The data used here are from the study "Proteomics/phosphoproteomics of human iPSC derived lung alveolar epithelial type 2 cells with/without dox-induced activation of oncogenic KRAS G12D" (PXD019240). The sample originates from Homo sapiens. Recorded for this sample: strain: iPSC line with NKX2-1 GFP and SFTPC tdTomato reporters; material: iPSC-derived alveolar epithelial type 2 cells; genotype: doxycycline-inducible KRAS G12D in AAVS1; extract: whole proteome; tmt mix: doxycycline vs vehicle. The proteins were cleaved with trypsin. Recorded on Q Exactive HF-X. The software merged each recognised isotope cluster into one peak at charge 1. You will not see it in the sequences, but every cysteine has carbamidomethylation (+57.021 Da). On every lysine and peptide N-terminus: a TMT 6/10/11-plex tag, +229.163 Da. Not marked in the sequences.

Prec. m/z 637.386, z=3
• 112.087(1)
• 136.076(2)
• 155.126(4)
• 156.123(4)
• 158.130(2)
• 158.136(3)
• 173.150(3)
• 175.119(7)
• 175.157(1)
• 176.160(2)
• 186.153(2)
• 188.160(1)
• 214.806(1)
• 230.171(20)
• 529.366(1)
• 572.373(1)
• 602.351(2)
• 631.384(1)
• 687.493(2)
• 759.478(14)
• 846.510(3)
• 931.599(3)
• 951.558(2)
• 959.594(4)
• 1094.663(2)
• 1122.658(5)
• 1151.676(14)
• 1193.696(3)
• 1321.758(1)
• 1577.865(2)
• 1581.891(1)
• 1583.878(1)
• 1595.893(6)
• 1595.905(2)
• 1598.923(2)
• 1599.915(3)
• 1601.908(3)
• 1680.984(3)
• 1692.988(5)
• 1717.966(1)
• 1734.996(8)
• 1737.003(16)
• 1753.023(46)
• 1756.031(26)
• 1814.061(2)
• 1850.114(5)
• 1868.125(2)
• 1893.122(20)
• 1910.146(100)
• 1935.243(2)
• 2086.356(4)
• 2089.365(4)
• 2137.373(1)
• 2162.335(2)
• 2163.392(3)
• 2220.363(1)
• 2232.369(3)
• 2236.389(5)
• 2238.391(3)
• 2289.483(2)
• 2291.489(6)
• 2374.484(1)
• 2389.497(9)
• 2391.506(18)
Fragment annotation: {"y1 +R": 175.12, "y6": 951.56, "y8 +SL": 1151.68, "b3 +GKD": 759.48, "b4 +S": 846.51, "b5 +L": 959.59, "b6 +Y": 1122.66, "b7 +A": 1193.70, "b8 +Q": 1321.76, "y3-NH3": 572.37, "a5": 931.60, "a6": 1094.66, "precursor-H2O+++": 631.38, "precursor": 1910.15, "imm R-NH3": 112.09, "imm Y": 136.08, "tag ion": 230.17}
Best hit: GKDSLYAQGKR
Match probability: 90%
PTMs: only the fixed ones
Calculated monoisotopic mass: 1909.1354 Da
Intensity explained: 43%
Bond coverage: 7 of 10
Source protein: Large ribosomal subunit protein eL42 (RPL36A, P83881)
Location: 29-39
Protein's organism: Homo sapiens
Precursor neutral mass: 1909.136 Da
Order taken from the database: G1-D3, G9-K10